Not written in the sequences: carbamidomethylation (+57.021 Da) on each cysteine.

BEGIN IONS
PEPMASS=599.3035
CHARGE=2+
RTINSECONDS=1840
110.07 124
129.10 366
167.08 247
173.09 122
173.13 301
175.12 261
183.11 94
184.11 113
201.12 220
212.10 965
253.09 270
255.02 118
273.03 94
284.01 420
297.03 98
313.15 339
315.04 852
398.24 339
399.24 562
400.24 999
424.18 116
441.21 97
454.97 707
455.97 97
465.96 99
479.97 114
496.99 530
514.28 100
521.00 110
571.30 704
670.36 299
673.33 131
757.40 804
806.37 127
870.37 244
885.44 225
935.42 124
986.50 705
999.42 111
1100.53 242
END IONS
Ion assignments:
ion	m/z
y1 +R	175.12
y4 +NPQ	514.28
y5 +G	571.30
y6 +V	670.36
y7 +S	757.40
y9 +TQ	986.50
b2 +PN	212.10
b3 +T	313.15
b4 +Q	441.21
b4-17	424.18
a2	184.11
Match: PNTQSVGNPQR (prob. 99%)
Calculated monoisotopic mass: 1196.5898 Da; Explained intensity: 36%; Cleavages seen: 7 of 10; Protein's organism: Homo sapiens; Measured neutral mass: 1196.592 Da; Residues whose order the peaks leave open: P1-N2, N8-Q10

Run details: Sample origin: Homo sapiens. The sample: strain: HEK293T; material: cells; method: Q Exactive, data-dependent MS/MS. Ion dissociation was performed by HCD.